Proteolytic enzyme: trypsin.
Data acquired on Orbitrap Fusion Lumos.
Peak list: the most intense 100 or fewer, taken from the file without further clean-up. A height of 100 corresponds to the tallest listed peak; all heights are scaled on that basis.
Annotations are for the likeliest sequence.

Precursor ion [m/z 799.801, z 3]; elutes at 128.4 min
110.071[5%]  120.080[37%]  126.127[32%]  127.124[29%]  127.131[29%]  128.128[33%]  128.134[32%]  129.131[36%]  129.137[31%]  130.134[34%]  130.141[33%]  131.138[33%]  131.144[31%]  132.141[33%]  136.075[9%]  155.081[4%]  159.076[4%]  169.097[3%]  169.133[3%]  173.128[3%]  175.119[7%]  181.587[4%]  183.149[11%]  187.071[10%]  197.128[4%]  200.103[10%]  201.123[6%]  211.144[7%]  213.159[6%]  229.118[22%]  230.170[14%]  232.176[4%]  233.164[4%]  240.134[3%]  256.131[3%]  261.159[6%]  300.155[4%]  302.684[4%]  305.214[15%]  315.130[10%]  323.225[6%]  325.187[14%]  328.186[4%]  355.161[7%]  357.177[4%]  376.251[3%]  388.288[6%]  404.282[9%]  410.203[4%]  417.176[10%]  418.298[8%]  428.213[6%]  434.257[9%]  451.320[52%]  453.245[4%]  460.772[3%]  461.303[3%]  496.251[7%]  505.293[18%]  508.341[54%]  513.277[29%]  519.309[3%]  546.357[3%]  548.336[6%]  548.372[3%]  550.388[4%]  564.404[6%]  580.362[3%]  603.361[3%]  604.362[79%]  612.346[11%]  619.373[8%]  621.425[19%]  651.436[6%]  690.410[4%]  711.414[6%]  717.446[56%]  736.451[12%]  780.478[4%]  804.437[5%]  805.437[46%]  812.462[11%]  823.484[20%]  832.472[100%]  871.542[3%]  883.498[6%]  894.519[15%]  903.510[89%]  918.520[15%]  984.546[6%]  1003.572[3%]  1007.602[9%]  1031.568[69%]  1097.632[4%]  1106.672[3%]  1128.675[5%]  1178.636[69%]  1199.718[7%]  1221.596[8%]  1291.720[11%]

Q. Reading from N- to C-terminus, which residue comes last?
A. Lysine (K).

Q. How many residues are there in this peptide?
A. Residues: 17.

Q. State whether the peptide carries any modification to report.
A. Yes. Present: a TMTpro tag on the N-terminus and a TMTpro tag on K17.

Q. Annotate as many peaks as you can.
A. 120.080 (imm. F) | 126.127 (reporter) | 127.124 (reporter) | 127.131 (reporter) | 128.128 (reporter) | 128.134 (reporter) | 129.131 (reporter) | 129.137 (reporter) | 130.134 (reporter) | 130.141 (reporter) | 131.138 (reporter) | 131.144 (reporter) | 132.141 (reporter) | 159.076 (int. AS) | 187.071 (int. DA) | 200.103 (int. AQ) | 201.123 (int. LD-CO) | 213.159 (int. VL) | 229.118 (int. LD) | 233.164 (int. FL-CO) | 261.159 (int. FL) | 300.155 (int. LDA) | 305.214 (tag ion) | 315.130 (int. DAQ) | 328.186 (int. VLD) | 428.213 (int. LDAQ) | 434.257 (b1) | 451.320 (y1) | 505.293 (b2) | 508.341 (y2) | 604.362 (b3) | 621.425 (y3) | 717.446 (b4) | 736.451 (y4) | 823.484 (y5) | 832.472 (b5) | 894.519 (y6) | 903.510 (b6) | 1003.572 (a7) | 1007.602 (y7) | 1031.568 (b7) | 1106.672 (y8) | 1178.636 (b8) | 1291.720 (b9)

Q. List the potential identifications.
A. [TMTpro]-EAVLDAQFLVLASDLGK[TMTpro]
Probability correct: 99%